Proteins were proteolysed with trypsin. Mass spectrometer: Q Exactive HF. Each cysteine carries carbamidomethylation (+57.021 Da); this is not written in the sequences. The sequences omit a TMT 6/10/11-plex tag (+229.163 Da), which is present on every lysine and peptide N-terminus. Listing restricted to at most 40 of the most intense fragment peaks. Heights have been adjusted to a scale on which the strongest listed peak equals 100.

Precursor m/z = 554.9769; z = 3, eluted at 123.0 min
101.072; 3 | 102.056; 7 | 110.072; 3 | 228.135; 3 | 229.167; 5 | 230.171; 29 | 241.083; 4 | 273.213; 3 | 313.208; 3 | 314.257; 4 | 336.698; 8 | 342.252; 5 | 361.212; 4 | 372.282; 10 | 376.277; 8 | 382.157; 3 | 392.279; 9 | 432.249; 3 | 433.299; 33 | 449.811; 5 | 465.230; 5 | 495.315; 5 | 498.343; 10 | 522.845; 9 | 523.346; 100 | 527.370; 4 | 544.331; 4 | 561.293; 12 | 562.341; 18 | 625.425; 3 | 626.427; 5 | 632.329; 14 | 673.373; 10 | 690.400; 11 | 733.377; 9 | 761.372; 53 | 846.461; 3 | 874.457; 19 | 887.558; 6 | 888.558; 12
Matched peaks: 101.07 = immonium Q, 102.06 = immonium E, 228.14 = int. VQ, 230.17 = cleaved tag, 336.70 = y_4-H2O^2, 361.21 = b_1, 376.28 = y_1, 432.25 = b_2, 433.30 = y_2, 544.33 = y_3-H2O, 561.29 = b_3, 562.34 = y_3, 632.33 = b_4, 673.37 = y_4-NH3, 690.40 = y_4, 733.38 = a_5, 761.37 = b_5, 846.46 = a_6, 874.46 = b_6
Peptide matches:
1. MAEAELVQEGK [confident]
Mods: only the fixed ones
Elemental formula: C66[13C]8H125N15[15N]2O23S
Backbone bonds with an ion: 10 of 10
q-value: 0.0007
Measured neutral mass: 1661.909 Da
Order taken from the database: none